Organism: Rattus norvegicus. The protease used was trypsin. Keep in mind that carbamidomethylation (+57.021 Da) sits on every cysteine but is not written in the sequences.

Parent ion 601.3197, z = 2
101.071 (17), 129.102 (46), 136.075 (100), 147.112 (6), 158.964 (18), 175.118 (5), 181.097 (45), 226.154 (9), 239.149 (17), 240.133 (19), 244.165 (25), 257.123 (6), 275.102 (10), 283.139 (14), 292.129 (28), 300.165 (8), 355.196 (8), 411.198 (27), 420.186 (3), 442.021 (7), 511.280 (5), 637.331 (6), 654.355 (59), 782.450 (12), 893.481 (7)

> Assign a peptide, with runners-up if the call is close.
YQQKPGQQPK
Chance of being right: 99%

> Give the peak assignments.
101.071 -> Imm-Q, 129.102 -> y1-H2O, 136.075 -> Imm-Y, 147.112 -> y1, 226.154 -> y2-H2O, 244.165 -> y2, 257.123 -> internal QQ, 275.102 -> b2-NH3, 283.139 -> internal PGQ, 292.129 -> b2, 355.196 -> y3-NH3, 411.198 -> internal PGQQ, 420.186 -> b3, 637.331 -> y6-NH3, 654.355 -> y6, 782.450 -> y7, 893.481 -> y8-NH3

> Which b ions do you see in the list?
b2 and b3.

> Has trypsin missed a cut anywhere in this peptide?
It has none.